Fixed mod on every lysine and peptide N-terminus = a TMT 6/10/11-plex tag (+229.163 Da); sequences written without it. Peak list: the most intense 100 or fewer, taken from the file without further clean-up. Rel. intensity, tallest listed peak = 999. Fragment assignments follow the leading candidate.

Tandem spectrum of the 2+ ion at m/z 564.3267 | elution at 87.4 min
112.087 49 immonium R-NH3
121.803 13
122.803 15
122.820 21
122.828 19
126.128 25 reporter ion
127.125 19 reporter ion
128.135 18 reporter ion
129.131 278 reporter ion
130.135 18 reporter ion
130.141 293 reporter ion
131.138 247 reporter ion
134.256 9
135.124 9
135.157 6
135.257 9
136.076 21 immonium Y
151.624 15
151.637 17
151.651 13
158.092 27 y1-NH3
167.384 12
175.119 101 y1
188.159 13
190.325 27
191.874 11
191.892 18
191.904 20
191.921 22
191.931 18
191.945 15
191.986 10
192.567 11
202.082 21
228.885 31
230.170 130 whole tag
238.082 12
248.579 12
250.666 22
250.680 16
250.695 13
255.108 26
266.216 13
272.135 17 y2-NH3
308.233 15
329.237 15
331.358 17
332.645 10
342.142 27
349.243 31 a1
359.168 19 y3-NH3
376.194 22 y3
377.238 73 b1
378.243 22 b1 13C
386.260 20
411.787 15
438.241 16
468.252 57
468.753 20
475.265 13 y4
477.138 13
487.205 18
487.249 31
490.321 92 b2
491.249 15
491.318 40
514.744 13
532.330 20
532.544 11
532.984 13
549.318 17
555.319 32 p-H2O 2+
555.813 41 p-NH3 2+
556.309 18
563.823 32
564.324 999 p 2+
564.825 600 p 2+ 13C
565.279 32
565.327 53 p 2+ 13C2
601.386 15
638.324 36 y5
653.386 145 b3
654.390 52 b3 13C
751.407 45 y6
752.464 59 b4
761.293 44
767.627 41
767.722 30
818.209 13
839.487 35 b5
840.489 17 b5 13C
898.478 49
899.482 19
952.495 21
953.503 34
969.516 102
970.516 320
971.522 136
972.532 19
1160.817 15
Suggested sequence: FLYVSNR [99%]
Monoisotopic mass: 1126.6338 Da; Bonds covered: 6 of 6; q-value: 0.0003; Observed mass: 1126.639 Da; Order not shown by the fragments: none

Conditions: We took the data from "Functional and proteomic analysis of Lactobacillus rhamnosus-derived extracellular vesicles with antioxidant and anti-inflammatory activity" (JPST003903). The sample under study is from Lacticaseibacillus rhamnosus. The study compares the proteomes of naturally secreted extracellular vesicles (EVs) and artificially generated cell-derived vesicles (CDVs) from a water kefir isolate of Lactobacillus rhamnosus. The vesicle types were also compared in antioxidant and anti-inflammatory cell assays. Six samples were TMT 6-plex labelled and pooled into one LC-MS/MS run. Recorded for this sample: strain: BS-Pro-8 (KCTC 15876BP); material: bacterial vesicles (extracellular vesicles and cell-derived vesicles, pooled); method: TMT 6-plex, nano-LC C18, Orbitrap Exploris 480; tmt channels: extracellular vesicles and cell-derived vesicles. The digestion used trypsin. Frag. method: HCD.